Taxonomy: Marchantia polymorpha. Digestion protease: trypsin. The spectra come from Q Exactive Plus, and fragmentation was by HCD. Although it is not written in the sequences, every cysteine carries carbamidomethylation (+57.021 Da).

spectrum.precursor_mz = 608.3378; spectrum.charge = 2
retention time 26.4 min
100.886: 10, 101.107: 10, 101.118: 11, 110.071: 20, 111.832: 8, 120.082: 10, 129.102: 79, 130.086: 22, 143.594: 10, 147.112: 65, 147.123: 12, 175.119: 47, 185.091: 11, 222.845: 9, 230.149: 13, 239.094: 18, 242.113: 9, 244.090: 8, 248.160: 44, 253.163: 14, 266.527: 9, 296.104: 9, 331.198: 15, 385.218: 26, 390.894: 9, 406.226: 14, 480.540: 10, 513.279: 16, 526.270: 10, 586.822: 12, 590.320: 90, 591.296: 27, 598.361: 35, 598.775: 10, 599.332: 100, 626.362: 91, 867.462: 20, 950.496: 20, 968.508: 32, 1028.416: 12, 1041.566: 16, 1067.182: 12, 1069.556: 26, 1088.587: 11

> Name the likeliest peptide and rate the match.
LRDQIPSGTTK (99%)

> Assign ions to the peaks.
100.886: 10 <unknown>, 101.107: 10 <Imm-K>, 101.118: 11 <unknown>, 110.071: 20 <unknown>, 111.832: 8 <unknown>, 120.082: 10 <unknown>, 129.102: 79 <y1-H2O>, 130.086: 22 <y1-NH3>, 143.594: 10 <unknown>, 147.112: 65 <y1>, 147.123: 12 <unknown>, 175.119: 47 <unknown>, 185.091: 11 <internal PS>, 222.845: 9 <unknown>, 230.149: 13 <y2-H2O>, 239.094: 18 <unknown>, 242.113: 9 <internal PSG>, 244.090: 8 <internal DQ>, 248.160: 44 <y2>, 253.163: 14 <b2-NH3>, 266.527: 9 <unknown>, 296.104: 9 <unknown>, 331.198: 15 <y3-H2O>, 385.218: 26 <b3>, 390.894: 9 <unknown>, 406.226: 14 <y4>, 480.540: 10 <unknown>, 513.279: 16 <b4>, 526.270: 10 <b10-H2O++>, 586.822: 12 <unknown>, 590.320: 90 <y6>, 591.296: 27 <unknown>, 598.361: 35 <a5>, 598.775: 10 <unknown>, 599.332: 100 <precursor-H2O++>, 626.362: 91 <b5>, 867.462: 20 <b8>, 950.496: 20 <b9-H2O>, 968.508: 32 <b9>, 1028.416: 12 <unknown>, 1041.566: 16 <a10>, 1067.182: 12 <unknown>, 1069.556: 26 <b10>, 1088.587: 11 <unknown>